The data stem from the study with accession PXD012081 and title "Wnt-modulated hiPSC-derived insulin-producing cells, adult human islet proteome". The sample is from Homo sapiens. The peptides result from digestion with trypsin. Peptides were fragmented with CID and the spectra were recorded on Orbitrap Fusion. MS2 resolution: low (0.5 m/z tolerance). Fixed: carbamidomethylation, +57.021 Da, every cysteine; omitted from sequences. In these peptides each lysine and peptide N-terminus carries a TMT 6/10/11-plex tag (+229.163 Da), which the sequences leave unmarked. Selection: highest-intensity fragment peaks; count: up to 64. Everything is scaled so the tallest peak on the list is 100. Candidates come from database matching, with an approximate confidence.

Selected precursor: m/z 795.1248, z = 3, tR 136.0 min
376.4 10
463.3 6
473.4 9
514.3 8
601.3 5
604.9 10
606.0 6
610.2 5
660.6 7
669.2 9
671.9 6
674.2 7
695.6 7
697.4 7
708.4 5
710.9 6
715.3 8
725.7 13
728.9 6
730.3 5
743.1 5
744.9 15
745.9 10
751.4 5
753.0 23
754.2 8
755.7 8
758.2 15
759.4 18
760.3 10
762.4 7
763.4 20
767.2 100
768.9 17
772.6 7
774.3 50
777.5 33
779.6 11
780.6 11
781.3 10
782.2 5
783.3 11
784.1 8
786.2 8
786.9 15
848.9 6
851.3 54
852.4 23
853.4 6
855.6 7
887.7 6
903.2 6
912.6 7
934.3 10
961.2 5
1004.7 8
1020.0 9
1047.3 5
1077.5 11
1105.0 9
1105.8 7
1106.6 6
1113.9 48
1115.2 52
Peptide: DNTNLFLQKPGSFSK
Confidence: 99%
Mods: only the fixed ones
Elemental formula: C100[13C]12H178N23[15N]3O30
Cleavages seen: 11 of 14
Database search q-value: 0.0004
Order taken from the database: N2-T3, L5-F6, P10-G11
Ion assignments:
376.4 10 y1
463.3 6 y2
473.4 9 n/a
514.3 8 n/a
601.3 5 n/a
604.9 10 y7++
606.0 6 n/a
610.2 5 y3
660.6 7 n/a
669.2 9 y8++
671.9 6 n/a
674.2 7 b4
695.6 7 n/a
697.4 7 y4
708.4 5 n/a
710.9 6 n/a
715.3 8 n/a
725.7 13 y9++
728.9 6 n/a
730.3 5 n/a
743.1 5 n/a
744.9 15 n/a
745.9 10 n/a
751.4 5 n/a
753.0 23 n/a
754.2 8 n/a
755.7 8 n/a
758.2 15 n/a
759.4 18 n/a
760.3 10 n/a
762.4 7 n/a
763.4 20 n/a
767.2 100 b9++
768.9 17 n/a
772.6 7 n/a
774.3 50 n/a
777.5 33 n/a
779.6 11 n/a
780.6 11 n/a
781.3 10 n/a
782.2 5 n/a
783.3 11 n/a
784.1 8 n/a
786.2 8 n/a
786.9 15 n/a
848.9 6 n/a
851.3 54 y6
852.4 23 y6 13C
853.4 6 n/a
855.6 7 y11++
887.7 6 n/a
903.2 6 n/a
912.6 7 y12++
934.3 10 b6
961.2 5 n/a
1004.7 8 b14++
1020.0 9 y14++
1047.3 5 b7
1077.5 11 n/a
1105.0 9 n/a
1105.8 7 n/a
1106.6 6 n/a
1113.9 48 n/a
1115.2 52 n/a